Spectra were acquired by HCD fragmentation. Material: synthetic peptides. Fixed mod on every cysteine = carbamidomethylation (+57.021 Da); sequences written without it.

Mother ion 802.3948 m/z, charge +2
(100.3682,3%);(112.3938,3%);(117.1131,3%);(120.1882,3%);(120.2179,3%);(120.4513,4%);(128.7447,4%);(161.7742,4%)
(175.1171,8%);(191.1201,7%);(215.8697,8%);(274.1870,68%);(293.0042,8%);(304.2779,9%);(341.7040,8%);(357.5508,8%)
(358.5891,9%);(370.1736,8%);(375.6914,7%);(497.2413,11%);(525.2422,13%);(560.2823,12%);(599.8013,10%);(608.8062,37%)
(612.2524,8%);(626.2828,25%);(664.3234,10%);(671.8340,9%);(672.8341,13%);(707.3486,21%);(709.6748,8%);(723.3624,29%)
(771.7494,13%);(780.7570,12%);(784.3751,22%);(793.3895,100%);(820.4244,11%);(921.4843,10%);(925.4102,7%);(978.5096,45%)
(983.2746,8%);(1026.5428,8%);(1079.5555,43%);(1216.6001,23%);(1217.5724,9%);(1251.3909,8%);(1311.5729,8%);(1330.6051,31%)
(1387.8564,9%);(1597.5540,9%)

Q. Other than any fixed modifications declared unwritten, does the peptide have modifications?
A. Modifications to report: none.

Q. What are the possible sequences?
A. SATQHTGTLFGNDVR (0.99)

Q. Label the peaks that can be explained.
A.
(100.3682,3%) ?;(112.3938,3%) ?;(117.1131,3%) ?;(120.1882,3%) ?;(120.2179,3%) ?;(120.4513,4%) ?;(128.7447,4%) ?;(161.7742,4%) ?
(175.1171,8%) y_1;(191.1201,7%) ?;(215.8697,8%) ?;(274.1870,68%) y_2;(293.0042,8%) ?;(304.2779,9%) ?;(341.7040,8%) ?;(357.5508,8%) ?
(358.5891,9%) ?;(370.1736,8%) b_4-H2O;(375.6914,7%) ?;(497.2413,11%) ?;(525.2422,13%) b_5;(560.2823,12%) y_5;(599.8013,10%) y_11-H2O++;(608.8062,37%) y_11++
(612.2524,8%) ?;(626.2828,25%) b_6;(664.3234,10%) y_12-NH3++;(671.8340,9%) ?;(672.8341,13%) y_12++;(707.3486,21%) y_6;(709.6748,8%) ?;(723.3624,29%) y_13++
(771.7494,13%) ?;(780.7570,12%) ?;(784.3751,22%) ?;(793.3895,100%) precursor-H2O++;(820.4244,11%) y_7;(921.4843,10%) y_8;(925.4102,7%) ?;(978.5096,45%) y_9
(983.2746,8%) ?;(1026.5428,8%) ?;(1079.5555,43%) y_10;(1216.6001,23%) y_11;(1217.5724,9%) ?;(1251.3909,8%) ?;(1311.5729,8%) ?;(1330.6051,31%) b_13
(1387.8564,9%) ?;(1597.5540,9%) ?

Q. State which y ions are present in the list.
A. y1, y2, y5, y6, y7, y8, y9, y10, y11, y12 and y13.

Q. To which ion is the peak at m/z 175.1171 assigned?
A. Ion: y_1. m/z: 175.1171. Corresponds to the last residue (R), charge 1+.